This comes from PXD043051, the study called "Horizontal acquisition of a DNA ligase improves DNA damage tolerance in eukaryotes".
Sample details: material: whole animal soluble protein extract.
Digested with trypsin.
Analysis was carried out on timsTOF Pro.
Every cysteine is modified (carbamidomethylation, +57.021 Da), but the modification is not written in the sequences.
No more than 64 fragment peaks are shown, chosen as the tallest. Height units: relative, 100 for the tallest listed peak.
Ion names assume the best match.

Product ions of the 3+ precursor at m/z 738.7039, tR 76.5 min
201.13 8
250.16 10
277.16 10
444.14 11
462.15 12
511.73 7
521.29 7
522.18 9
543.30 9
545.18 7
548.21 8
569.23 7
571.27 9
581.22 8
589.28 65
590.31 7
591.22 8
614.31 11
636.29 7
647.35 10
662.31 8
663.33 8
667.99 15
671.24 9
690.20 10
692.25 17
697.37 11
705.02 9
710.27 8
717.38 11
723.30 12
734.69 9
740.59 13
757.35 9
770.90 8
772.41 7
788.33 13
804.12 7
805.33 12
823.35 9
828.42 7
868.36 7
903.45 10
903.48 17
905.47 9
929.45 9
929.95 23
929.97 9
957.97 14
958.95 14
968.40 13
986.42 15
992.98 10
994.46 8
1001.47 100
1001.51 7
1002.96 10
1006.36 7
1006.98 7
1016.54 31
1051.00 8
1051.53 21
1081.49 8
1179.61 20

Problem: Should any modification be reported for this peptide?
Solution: The answer is no.

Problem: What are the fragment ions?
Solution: 589.28 (y5+); 717.38 (y6+); 903.45 (y7+); 1016.54 (y8+); 1179.61 (y9+); 590.31 (y9++); 697.37 (y11++); 770.90 (y12++); 828.42 (y13++); 929.45 (y15++); 957.97 (y16++); 1001.47 (y17++); 1051.00 (y18++); 571.27 (y5-H2O+)

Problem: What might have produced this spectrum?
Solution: {"LVSGSDDFTLYLWKPETDK": 0.99}

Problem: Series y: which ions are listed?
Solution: y5, y6, y7, y8, y9, y11, y12, y13, y15, y16, y17 and y18.

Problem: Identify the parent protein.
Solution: NLE domain-containing protein (XAT740_LOCUS30436, A0A815FX86, Adineta ricciae), residues 453 to 471 (other genes whose proteins hold it: 6).